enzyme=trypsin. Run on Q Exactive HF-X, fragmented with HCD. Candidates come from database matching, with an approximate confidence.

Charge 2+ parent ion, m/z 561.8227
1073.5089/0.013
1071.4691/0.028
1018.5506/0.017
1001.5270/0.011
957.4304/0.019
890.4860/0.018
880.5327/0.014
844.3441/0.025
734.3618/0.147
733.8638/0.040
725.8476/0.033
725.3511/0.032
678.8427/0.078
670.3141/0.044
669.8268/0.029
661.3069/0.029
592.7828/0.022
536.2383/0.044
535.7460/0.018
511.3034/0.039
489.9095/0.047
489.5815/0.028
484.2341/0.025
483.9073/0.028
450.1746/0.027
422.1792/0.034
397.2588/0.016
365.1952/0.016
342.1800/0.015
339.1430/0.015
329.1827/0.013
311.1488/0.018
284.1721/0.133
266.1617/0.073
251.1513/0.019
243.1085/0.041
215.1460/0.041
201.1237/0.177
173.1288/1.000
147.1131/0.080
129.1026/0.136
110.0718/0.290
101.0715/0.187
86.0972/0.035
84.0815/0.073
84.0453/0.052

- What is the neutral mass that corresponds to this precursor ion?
  1121.631 Da; that is (m/z − 1.00728) times 2.

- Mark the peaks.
  84.0453 is imm(Q-NH3) | 84.0815 is imm(K-NH3) | 86.0972 is imm(L/I) | 101.0715 is imm(Q) | 110.0718 is imm(H) | 129.1026 is y1-H2O | 147.1131 is y1 | 243.1085 is b2 | 266.1617 is y4++ | 342.1800 is b3 | 880.5327 is y7

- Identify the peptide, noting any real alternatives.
  NQVIHRDLK (highly likely)

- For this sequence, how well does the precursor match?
  The expected m/z is 561.8225, making the error +0.3 ppm.